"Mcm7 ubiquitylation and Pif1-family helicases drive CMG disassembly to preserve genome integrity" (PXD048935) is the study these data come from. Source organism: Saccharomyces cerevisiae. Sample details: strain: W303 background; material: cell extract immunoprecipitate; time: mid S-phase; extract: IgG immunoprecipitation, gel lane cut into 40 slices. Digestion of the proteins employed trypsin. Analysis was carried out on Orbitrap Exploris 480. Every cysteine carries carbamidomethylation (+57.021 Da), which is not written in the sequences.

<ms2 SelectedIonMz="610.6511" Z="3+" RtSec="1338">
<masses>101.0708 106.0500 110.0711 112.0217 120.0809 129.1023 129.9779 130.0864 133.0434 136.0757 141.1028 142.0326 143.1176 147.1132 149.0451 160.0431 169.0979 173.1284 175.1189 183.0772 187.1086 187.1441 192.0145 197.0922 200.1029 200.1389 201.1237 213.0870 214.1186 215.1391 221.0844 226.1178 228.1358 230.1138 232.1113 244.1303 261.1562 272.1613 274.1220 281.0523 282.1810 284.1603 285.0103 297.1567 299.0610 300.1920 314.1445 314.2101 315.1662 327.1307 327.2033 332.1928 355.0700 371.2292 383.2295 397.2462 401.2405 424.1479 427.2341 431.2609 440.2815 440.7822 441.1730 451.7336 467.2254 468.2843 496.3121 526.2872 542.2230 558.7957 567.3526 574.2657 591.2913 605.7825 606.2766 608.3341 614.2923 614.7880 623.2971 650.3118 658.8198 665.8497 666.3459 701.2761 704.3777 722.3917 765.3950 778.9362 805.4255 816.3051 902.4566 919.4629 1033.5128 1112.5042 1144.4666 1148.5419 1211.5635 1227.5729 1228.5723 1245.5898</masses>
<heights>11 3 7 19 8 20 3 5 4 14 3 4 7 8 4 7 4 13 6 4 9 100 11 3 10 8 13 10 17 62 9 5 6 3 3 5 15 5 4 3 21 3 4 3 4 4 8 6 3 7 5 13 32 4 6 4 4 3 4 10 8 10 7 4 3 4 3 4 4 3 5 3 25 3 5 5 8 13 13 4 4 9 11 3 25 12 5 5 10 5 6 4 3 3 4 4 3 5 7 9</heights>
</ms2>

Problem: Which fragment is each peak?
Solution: 147.11 [y1+], 261.16 [y2+], 332.19 [y3+], 431.26 [y4+], 591.29 [y5+], 704.38 [y6+], 805.43 [y7+], 919.46 [y8+], 1033.51 [y9+], 1148.54 [y10+], 1245.59 [y11+], 623.30 [y11++], 658.82 [y12++], 215.14 [b2+], 314.21 [b3+], 401.24 [b4+], 129.10 [y1-H2O+], 130.09 [y1-NH3+], 244.13 [y2-NH3+], 315.17 [y3-NH3+], 574.27 [y5-NH3+], 1227.57 [y11-H2O+], 1228.57 [y11-NH3+], 614.29 [y11-H2O++], 614.79 [y11-NH3++], 650.31 [y12-NH3++], 383.23 [b4-H2O+], 496.31 [b5-H2O+], 567.35 [b6-H2O+], 187.14 [a2+], 141.10 [int(AP-CO)], 169.10 [int(AP)], 173.13 [int(SL-CO)], 187.11 [int(VS)], 201.12 [int(SL)], 213.09 [int(PD)], 272.16 [int(SLA)], 274.12 [int(LC)], 282.18 [int(LAP)], 300.19 [int(LVS)], 327.13 [int(PDN)], 371.23 [int(VSLA)], 441.17 [int(PDNN)], 542.22 [int(PDNNT)], 133.04 [Imm-C(cam)]

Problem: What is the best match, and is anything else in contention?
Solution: TLVSLAPDNNTLCVANK 99%

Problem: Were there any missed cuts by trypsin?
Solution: No site was missed.